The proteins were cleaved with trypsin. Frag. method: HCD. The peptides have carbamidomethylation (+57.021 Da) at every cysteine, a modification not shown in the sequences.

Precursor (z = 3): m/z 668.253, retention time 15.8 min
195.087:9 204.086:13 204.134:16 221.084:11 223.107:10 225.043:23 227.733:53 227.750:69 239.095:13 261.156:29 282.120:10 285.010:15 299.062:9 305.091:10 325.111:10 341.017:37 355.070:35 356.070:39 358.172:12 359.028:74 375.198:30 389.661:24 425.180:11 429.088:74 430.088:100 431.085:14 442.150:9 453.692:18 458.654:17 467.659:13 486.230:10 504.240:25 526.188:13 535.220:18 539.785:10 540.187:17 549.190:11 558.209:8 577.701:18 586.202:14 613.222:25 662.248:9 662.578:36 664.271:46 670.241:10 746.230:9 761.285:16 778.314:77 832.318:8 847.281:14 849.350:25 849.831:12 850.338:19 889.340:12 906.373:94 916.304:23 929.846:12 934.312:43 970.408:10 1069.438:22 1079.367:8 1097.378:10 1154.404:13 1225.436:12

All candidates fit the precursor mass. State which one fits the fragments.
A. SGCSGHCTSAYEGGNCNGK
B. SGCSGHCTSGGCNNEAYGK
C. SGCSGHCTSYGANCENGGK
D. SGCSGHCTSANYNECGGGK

C. The counts of b and y ions that match are 11 for A, 11 for B, 28 for C and 12 for D.

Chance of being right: 99%
Peak identities: 195.09 = internal GH, 204.13 = y2, 261.16 = y3, 282.12 = internal SGH, 305.09 = b3, 358.17 = y4-NH3, 375.20 = y4, 389.66 = y7 2+, 425.18 = y8 2+, 442.15 = internal CSGH, 453.69 = y9 2+, 458.65 = b9-H2O 2+, 467.66 = b9 2+, 486.23 = y5-H2O, 504.24 = y5, 535.22 = y10 2+, 540.19 = b10-H2O 2+, 549.19 = b10 2+, 558.21 = a6, 577.70 = b11 2+, 586.20 = b6, 613.22 = b12 2+, 662.25 = parent-H2O 3+, 662.58 = parent-NH3 3+, 664.27 = y6, 670.24 = b13 2+, 746.23 = b7, 761.29 = y7-NH3, 778.31 = y7, 832.32 = y8-NH3, 847.28 = b8, 849.35 = y8, 849.83 = y16 2+, 850.34 = y16 2+ isotope, 889.34 = y9-NH3, 906.37 = y9, 916.30 = b9-H2O, 929.85 = y17 2+, 934.31 = b9, 1069.44 = y10, 1079.37 = b10-H2O, 1097.38 = b10, 1154.40 = b11, 1225.44 = b12